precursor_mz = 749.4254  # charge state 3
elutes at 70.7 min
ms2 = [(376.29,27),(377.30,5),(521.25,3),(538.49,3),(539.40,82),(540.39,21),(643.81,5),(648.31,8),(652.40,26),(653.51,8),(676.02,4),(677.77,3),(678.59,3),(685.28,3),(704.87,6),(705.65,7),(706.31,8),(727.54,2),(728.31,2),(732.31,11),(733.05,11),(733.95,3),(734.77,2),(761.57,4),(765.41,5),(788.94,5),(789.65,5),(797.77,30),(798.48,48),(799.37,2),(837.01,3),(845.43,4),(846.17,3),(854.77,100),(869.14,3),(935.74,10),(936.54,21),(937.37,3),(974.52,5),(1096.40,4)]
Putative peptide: SVLPISQTQAAQEGALLYK[TMT6plex]
P(correct): 0.99
Modified residues: a TMT 6/10/11-plex tag on K19
Matched intensity: 67%
Protein's organism: Mus musculus
Measured neutral mass: 2245.254 Da
Residues whose order the peaks leave open: S1-I5, S6-Q7, T8-A15
Annotation:
854.77 b17^2
539.40 y2
797.77 b16^2
376.29 y1
652.40 y3
540.39 y2 iso1
732.31 b15-18^2
935.74 b18^2
653.51 y3 iso1
765.41 y4
788.94 b16-18^2
377.30 y1 iso1
761.57 y12^2
521.25 y2-18
869.14 y14^2

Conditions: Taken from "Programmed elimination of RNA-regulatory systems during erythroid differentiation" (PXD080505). The study covers Homo sapiens and Mus musculus. The sample: material: sorted blood reticulocytes; method: TMT multiplexed, SPS-MS3 with FAIMS; fraction: BPRP fraction 04. The proteins underwent trypsin digestion. Fragmentation = CID. Fragments were measured at unit resolution, so match them within 0.5 m/z.